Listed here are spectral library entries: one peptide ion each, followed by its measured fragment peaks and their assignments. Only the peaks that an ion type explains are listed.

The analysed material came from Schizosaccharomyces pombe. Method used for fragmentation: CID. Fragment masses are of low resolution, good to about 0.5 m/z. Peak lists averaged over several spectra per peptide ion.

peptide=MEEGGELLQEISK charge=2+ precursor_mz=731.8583
(261.2,22) (b2)
(347.2,17) (y3)
(390.3,17) (b3)
(458.3,16) (y4-H2O)
(476.3,47) (y4)
(601.7,24) (y11++)
(604.3,71) (y5)
(633.1,20) (b6)
(746.5,29) (b7)
(830.6,100) (y7)
(831.5,26) (y7 isotope)
(859.2,37) (b8)
(959.6,22) (y8)
(987.5,32) (b9)
(1016.5,40) (y9)
(1073.6,94) (y10)
(1074.5,19) (y10 isotope)
(1202.6,71) (y11)
(1203.7,29) (y11 isotope)
(1229.4,42) (b11)
(1230.5,15) (b11 isotope)
(1316.6,20) (b12)
Match confidence: confident, 99%

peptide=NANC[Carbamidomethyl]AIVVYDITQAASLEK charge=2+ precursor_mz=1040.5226
(476.3,32) (y4)
(547.4,13) (y5)
(618.4,23) (y6)
(627.3,11) (b6-NH3)
(644.3,18) (b6)
(726.4,20) (b7-NH3)
(743.3,12) (b7)
(746.5,17) (y7)
(825.4,29) (b8-NH3)
(842.4,20) (b8)
(847.5,26) (y8)
(960.6,14) (y9)
(988.5,29) (b9-NH3)
(1005.4,28) (b9)
(1075.5,50) (y10)
(1076.5,15) (y10 isotope)
(1233.6,14) (b11)
(1238.6,100) (y11)
(1239.6,42) (y11 isotope)
(1334.6,13) (b12)
(1337.6,77) (y12)
(1338.6,31) (y12 isotope)
(1436.7,77) (y13)
(1437.8,39) (y13 isotope)
(1462.9,14) (b13)
(1533.6,11) (b14)
(1549.9,16) (y14)
(1550.9,10) (y14 isotope)
(1604.6,39) (b15)
(1605.7,23) (b15 isotope)
(1620.8,9) (y15)
(1934.0,10) (b18)
(1934.9,10) (b18 isotope)
Match confidence: confident, 99%